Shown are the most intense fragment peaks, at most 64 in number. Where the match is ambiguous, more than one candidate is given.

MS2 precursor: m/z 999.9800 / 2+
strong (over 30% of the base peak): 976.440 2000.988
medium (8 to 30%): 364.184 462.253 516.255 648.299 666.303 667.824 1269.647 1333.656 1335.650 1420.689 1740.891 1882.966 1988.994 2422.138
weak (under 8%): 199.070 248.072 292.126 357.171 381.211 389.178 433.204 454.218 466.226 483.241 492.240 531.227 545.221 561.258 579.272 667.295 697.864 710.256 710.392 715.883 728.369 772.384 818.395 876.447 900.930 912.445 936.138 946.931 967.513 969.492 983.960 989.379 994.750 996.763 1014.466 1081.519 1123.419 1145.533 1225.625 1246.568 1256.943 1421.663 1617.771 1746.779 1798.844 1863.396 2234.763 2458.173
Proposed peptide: SIYQSSPLFGM[+15.9949]YFSVEK
Estimated confidence: very high, 99%
Modified residues: oxidation on M11
Molecular formula: C93H135N19O28S
Theoretical neutral mass: 1997.9445 Da
Error: +0.5 ppm
Explained intensity: 31%
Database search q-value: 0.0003
Precursor neutral mass: 1997.945 Da
Residues the ladder does not order: S1-I2, P7-L8, G10-M11, Y12-F13, S14-K17
Fragment assignments: 976.440 = y8 | 648.299 = b6-H2O | 1333.656 = y11 | 462.253 = y4 | 666.303 = b6 | 364.184 = b3 | 1420.689 = y12 | 1269.647 = y11-CH4SO | 492.240 = b4 | 579.272 = b5 | 1617.771 = y14-H2O | 1798.844 = y15 | 561.258 = b5-H2O | 912.445 = y8-CH4SO | 772.384 = y6 | 876.447 = b8 | 818.395 = y14²⁺

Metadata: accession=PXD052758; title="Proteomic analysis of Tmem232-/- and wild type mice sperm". Source species: Mus musculus. Enzymatic digestion was performed using trypsin. Instrument used: timsTOF Pro. Charge deconvolution was applied to those fragments whose charge was readable.